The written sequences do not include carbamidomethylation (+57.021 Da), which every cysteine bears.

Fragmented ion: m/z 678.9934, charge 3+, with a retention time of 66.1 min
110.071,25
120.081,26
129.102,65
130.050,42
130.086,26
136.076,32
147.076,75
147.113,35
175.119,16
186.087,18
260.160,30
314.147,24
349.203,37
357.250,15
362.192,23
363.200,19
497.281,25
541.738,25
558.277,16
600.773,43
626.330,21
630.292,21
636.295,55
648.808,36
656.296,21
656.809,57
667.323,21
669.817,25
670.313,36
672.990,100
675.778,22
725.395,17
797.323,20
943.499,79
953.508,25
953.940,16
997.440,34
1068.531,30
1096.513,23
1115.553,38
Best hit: RKPDEVLDDEDIGSAPLK with a calcium ion in place of two protons (+37.947 Da); the site is not settled 40%
Fragment annotation:
110.071,25 <unknown>
120.081,26 <unknown>
129.102,65 <y1-H2O>
130.050,42 <unknown>
130.086,26 <y1-NH3>
136.076,32 <unknown>
147.076,75 <unknown>
147.113,35 <y1>
175.119,16 <unknown>
186.087,18 <unknown>
260.160,30 <unknown>
314.147,24 <unknown>
349.203,37 <unknown>
357.250,15 <y3>
362.192,23 <unknown>
363.200,19 <b6^2+>
497.281,25 <b4>
541.738,25 <y10^2+>
558.277,16 <unknown>
600.773,43 <unknown>
626.330,21 <b5>
630.292,21 <unknown>
636.295,55 <unknown>
648.808,36 <unknown>
656.296,21 <unknown>
656.809,57 <unknown>
667.323,21 <unknown>
669.817,25 <unknown>
670.313,36 <unknown>
672.990,100 <precursor-H2O^3+>
675.778,22 <b11^2+>
725.395,17 <b6>
797.323,20 <unknown>
943.499,79 <unknown>
953.508,25 <b8>
953.940,16 <unknown>
997.440,34 <unknown>
1068.531,30 <b9>
1096.513,23 <unknown>
1115.553,38 <unknown>

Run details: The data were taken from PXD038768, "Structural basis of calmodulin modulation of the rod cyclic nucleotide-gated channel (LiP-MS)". The sample was sourced from Bos taurus. The sample: material: rod outer segment membranes. The protease here was trypsin. The fragmentation method was HCD, and the measurements were made on Orbitrap Exploris 480.